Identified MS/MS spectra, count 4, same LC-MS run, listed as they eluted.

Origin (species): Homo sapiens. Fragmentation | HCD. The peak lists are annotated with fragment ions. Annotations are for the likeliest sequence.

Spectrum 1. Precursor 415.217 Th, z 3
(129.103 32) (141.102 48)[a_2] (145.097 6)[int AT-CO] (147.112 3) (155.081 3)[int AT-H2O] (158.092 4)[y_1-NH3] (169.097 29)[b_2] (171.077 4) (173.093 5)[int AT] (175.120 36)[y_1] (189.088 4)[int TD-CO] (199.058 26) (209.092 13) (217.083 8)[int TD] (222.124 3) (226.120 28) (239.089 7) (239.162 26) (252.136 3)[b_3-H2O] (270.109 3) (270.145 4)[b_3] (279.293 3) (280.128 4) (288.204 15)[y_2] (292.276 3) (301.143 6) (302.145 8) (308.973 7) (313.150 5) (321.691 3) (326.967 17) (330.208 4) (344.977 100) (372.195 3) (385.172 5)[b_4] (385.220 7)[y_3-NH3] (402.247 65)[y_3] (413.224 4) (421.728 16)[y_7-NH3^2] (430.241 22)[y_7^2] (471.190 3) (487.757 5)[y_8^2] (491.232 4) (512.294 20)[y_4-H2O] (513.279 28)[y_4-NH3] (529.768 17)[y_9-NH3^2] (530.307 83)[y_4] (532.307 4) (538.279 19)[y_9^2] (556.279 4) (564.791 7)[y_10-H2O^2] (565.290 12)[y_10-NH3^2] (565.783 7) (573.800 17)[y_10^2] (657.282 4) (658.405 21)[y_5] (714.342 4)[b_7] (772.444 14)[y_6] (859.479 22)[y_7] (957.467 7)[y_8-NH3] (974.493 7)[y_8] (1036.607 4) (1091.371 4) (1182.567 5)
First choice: PATDSNKQNLR (prob. 0.99)
Protein: Dual specificity protein phosphatase 10 (DUSP10, Q9Y6W6)
Protein's organism: Homo sapiens
Precursor neutral mass: 1242.629 Da
Order taken from the database: none

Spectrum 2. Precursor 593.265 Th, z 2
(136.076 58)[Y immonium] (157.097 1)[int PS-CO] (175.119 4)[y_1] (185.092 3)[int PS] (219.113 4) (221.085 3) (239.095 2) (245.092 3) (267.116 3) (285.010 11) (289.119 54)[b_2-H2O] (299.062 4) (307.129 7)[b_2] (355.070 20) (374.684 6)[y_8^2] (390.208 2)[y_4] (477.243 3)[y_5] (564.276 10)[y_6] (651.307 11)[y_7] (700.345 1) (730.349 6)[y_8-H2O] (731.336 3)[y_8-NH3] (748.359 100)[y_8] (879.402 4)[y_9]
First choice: (+42.01)-TYMPSSSGSAR (prob. 0.99)
Protein: Dual specificity protein phosphatase 10 (DUSP10, Q9Y6W6)
Protein's organism: Homo sapiens
Precursor neutral mass: 1184.515 Da
Order taken from the database: T1-Y2, G8-A10

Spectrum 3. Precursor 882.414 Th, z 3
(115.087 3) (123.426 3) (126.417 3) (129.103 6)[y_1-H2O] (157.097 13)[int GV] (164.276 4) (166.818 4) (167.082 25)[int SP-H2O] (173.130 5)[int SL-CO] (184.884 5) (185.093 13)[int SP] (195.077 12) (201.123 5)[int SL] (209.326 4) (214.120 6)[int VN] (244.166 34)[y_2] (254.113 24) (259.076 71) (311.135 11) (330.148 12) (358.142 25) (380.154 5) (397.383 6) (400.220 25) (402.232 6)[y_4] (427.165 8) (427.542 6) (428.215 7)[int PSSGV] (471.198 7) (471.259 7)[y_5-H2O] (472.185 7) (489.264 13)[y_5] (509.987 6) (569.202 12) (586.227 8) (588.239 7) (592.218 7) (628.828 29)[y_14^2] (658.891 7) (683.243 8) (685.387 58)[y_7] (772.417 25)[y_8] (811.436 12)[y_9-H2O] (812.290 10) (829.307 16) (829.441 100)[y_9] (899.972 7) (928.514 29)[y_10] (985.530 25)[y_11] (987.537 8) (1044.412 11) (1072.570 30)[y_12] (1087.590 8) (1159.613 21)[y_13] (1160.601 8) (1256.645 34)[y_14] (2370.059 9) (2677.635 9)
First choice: QMVNNNENTGSLSPSSGVGSPVSGTPK (prob. 0.90)
Protein: Dual specificity protein phosphatase 10 (DUSP10, Q9Y6W6)
Protein's organism: Homo sapiens
Precursor neutral mass: 2644.220 Da
Order taken from the database: Q1-S13, P21-V22, G24-T25, P26-K27

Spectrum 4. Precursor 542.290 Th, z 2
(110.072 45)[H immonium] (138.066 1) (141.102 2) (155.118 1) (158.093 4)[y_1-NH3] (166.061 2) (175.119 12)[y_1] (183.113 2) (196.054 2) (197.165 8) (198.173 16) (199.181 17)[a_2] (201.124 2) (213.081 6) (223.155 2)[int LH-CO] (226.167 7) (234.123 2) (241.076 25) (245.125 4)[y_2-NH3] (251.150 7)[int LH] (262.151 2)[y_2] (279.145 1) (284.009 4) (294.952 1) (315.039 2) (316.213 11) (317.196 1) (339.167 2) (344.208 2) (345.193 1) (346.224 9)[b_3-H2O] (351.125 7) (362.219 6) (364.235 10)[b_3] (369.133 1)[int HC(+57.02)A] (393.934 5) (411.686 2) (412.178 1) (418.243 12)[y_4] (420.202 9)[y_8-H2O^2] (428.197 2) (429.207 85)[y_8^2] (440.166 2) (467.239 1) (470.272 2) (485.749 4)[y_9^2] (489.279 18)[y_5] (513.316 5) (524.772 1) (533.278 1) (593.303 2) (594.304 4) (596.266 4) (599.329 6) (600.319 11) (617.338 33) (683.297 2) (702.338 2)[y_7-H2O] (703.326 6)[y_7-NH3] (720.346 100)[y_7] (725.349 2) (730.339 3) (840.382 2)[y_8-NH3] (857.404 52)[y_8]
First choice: LLHC(+57.02)AAGVSR (prob. 0.99)
Protein: Dual specificity protein phosphatase 18 (DUSP18, Q8NEJ0)
Protein's organism: Homo sapiens
Precursor neutral mass: 1082.565 Da
Order taken from the database: C4-A5, G7-V8